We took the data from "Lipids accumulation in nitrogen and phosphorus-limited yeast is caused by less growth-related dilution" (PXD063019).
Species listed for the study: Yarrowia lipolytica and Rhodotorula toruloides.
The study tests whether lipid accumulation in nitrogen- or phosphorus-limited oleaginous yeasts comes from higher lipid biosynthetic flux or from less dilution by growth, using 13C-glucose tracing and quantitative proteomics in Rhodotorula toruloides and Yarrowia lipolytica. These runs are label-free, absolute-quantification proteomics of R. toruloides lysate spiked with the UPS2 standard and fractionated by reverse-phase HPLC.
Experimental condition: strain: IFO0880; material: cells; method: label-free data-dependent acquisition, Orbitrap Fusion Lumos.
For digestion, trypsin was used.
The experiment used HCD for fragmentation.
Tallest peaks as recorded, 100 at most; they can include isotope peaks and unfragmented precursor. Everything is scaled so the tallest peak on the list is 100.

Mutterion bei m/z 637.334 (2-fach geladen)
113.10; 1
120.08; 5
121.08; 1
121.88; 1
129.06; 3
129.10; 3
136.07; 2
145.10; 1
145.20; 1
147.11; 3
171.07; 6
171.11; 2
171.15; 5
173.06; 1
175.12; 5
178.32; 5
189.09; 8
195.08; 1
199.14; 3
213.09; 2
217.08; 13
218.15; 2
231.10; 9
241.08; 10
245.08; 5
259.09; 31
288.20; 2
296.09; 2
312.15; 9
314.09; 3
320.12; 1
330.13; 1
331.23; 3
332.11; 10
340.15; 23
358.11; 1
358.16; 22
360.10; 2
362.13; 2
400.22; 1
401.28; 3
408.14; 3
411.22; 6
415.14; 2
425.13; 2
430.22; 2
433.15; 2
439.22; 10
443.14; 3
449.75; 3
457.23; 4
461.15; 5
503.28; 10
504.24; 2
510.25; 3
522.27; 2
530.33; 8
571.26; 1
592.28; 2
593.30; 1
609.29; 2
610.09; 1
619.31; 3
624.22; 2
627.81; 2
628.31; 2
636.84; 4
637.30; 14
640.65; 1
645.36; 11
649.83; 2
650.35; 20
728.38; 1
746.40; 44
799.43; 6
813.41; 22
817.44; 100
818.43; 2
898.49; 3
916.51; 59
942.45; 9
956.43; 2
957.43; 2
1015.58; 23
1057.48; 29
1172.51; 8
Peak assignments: 171.11 internal VA, 171.15 internal VV-CO, 175.12 y1, 189.09 internal TD-CO, 199.14 internal VV, 217.08 internal TD, 231.10 a2, 241.08 b2-H2O, 245.08 internal DE, 259.09 b2, 288.20 y2, 340.15 b3-H2O, 358.16 b3, 400.22 y7-H2O++, 401.28 y3, 439.22 b4-H2O, 449.75 y8-H2O++, 457.23 b4, 510.25 b5-H2O, 530.33 y4, 645.36 y5, 746.40 y6, 799.43 y7-H2O, 817.44 y7, 898.49 y8-H2O, 916.51 y8, 1015.58 y9
Peptide call: EEVVATDELLR
ID confidence: very strong, 99%
Modified residues: none
Calculated monoisotopic mass: 1272.6561 Da
Share of listed intensity explained: 63%
Bonds covered: 9 of 10
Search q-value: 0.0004